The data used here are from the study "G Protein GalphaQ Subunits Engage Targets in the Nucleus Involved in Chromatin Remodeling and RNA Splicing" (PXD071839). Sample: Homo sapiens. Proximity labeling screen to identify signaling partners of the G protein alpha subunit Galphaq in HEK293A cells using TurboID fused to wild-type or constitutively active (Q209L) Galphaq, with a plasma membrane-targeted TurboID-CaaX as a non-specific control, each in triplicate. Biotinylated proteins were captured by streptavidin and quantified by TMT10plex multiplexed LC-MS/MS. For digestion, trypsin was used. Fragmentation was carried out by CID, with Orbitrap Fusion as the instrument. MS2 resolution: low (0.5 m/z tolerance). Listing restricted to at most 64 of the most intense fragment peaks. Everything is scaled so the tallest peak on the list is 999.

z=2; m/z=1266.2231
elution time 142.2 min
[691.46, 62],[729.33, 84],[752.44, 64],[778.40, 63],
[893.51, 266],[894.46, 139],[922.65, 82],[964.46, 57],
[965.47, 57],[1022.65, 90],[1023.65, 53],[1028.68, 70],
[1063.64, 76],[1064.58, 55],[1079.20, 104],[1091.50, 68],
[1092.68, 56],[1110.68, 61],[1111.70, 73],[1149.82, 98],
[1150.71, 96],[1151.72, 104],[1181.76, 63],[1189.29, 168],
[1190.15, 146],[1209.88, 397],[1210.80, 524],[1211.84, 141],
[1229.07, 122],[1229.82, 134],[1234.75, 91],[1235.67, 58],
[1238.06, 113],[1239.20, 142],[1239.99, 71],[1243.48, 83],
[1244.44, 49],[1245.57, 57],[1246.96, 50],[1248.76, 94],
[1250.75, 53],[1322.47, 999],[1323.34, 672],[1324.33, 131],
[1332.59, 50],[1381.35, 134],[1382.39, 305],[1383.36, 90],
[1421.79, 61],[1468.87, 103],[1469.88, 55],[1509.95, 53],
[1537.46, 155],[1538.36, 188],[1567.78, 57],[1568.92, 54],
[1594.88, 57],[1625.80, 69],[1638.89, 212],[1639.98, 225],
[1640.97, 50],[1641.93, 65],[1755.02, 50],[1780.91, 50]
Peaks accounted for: b6 at 893.51, y14 M+1 at 1639.98, y14 at 1638.89, b6 M+1 at 894.46, y12 at 1468.87, y6 at 922.65, b8 at 1063.64, y4 at 752.44, y9 at 1181.76, b5 at 778.40, b4 at 691.46, b12 at 1421.79, y8 at 1110.68, y13 at 1567.78, b7 at 964.46, y12 M+1 at 1469.88, b8 M+1 at 1064.58, y13 M+1 at 1568.92
Interpretation: (tmtpro)-ATTLSN(deam)AVSSLASTGLSLTK(tmtpro) (98%)
Modifications: a TMTpro tag on the N-terminus, deamidation on N6 and a TMTpro tag on K20 | Mass error: -1.4 ppm | Intensity explained: 21% | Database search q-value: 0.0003 | Source protein: Phosphatidylinositol-binding clathrin assembly protein (PICALM, Q13492) | Species: Homo sapiens | Measured neutral mass: 2530.432 Da